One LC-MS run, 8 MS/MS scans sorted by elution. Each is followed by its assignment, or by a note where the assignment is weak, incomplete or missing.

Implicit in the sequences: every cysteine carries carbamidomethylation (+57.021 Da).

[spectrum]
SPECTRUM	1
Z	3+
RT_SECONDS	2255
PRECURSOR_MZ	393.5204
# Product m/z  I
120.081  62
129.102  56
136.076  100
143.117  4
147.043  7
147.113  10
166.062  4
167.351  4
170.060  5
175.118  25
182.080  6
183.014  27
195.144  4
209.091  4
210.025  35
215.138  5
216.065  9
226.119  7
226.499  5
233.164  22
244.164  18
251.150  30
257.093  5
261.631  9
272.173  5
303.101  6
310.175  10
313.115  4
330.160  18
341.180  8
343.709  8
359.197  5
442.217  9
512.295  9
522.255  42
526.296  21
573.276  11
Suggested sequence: unknown
Observed mass: 1177.539 Da

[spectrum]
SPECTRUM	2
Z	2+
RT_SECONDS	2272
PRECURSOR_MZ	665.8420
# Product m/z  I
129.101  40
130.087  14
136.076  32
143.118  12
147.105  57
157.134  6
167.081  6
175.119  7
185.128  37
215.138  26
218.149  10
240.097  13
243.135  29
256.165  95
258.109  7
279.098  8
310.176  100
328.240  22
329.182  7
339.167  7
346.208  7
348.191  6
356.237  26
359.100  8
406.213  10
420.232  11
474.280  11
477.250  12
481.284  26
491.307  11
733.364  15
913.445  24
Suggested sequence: LEQNLQQMQAK [probable]
Theoretical neutral mass: 1329.6711 Da
Mass error: -1.2 ppm
From protein: Nucleoprotein TPR (Tpr, F6ZDS4)
Observed mass: 1329.669 Da
Peaks accounted for:
- 218.15: y2
- 346.21: y3
- 477.25: y4
- 733.36: y6
- 243.14: b2
- 129.10: y1-H2O
- 130.09: y1-NH3
- 329.18: y3-NH3
- 215.14: a2

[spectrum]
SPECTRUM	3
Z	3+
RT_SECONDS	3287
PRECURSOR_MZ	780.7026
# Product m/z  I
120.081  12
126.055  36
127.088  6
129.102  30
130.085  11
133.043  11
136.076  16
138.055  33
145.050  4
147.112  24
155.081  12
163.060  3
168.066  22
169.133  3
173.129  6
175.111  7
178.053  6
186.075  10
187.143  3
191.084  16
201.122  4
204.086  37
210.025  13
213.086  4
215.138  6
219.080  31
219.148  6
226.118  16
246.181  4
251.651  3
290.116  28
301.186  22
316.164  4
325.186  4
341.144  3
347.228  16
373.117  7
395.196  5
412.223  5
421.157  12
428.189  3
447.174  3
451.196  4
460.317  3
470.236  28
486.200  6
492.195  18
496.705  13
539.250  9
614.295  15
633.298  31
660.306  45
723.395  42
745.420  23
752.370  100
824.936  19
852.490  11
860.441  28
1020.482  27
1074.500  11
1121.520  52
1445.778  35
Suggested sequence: unidentified
Observed mass: 2339.086 Da

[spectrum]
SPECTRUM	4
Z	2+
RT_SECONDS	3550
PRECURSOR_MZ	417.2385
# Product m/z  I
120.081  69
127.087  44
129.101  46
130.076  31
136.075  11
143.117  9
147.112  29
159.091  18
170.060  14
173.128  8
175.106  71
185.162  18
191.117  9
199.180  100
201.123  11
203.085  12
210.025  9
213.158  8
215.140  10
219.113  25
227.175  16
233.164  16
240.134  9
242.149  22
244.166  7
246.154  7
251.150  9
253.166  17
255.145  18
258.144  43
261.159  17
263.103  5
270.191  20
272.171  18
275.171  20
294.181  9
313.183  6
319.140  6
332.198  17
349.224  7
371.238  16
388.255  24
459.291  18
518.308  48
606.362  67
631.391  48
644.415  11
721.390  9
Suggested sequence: AMLFVPR [likely]
Observed mass: 832.462 Da
Peaks accounted for:
- 272.17: y2
- 371.24: y3
- 518.31: y4
- 631.39: y5
- 203.09: b2
- 255.15: y2-NH3
- 120.08: immonium F

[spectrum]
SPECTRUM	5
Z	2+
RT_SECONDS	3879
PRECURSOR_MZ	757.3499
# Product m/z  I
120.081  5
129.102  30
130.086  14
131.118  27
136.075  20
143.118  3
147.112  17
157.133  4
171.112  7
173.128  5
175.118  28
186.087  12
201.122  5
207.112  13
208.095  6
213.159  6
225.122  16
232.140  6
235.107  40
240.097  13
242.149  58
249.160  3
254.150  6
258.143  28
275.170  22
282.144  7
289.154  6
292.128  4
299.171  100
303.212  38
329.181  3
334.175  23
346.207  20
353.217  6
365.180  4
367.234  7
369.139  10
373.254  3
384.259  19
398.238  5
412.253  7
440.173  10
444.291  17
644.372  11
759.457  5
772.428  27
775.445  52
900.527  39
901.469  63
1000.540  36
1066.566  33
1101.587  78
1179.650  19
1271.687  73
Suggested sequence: no confident match
Observed mass: 1512.685 Da

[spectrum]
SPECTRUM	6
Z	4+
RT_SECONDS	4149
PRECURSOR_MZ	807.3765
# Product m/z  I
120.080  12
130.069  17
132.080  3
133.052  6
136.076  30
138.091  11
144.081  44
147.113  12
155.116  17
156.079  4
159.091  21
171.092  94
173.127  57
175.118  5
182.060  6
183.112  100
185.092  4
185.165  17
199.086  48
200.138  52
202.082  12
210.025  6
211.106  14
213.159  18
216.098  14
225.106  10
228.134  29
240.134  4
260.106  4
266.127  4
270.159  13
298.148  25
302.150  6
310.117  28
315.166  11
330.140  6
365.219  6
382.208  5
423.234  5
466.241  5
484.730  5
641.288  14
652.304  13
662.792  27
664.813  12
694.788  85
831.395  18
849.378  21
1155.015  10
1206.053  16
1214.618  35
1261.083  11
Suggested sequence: unidentified
Observed mass: 3225.477 Da

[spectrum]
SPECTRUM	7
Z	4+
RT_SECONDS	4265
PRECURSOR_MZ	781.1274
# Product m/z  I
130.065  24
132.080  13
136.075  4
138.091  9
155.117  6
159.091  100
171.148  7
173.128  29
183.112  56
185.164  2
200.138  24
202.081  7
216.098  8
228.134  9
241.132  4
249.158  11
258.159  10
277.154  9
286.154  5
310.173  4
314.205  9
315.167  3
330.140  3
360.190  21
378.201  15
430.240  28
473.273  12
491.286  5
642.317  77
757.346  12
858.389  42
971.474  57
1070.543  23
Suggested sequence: not identified
Observed mass: 3120.480 Da

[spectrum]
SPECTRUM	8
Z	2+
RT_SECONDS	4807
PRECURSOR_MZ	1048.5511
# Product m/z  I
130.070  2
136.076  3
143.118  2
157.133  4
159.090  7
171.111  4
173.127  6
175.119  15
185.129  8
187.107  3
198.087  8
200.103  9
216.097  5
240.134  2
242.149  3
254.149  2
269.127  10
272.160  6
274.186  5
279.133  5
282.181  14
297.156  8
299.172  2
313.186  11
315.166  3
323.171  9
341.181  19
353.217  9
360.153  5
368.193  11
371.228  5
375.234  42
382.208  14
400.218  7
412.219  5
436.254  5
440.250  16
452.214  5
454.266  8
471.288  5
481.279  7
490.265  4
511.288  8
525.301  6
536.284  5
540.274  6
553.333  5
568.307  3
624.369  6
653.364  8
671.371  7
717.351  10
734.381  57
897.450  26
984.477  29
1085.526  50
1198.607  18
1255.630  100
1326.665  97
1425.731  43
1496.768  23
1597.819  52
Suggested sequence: not identified
Observed mass: 2095.088 Da

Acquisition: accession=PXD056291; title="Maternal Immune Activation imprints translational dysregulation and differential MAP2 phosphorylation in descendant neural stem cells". Organism(s): Mus musculus. Urea lysis, DTT/IAM, trypsin bead digestion, desalting and TiO2 phosphopeptide enrichment on AssayMAP Bravo; nanoLC (90 min gradient) on Q Exactive Plus, data-dependent HCD. Recorded for this sample: material: neural stem cell line from fetal forebrain. The proteins were cleaved with trypsin.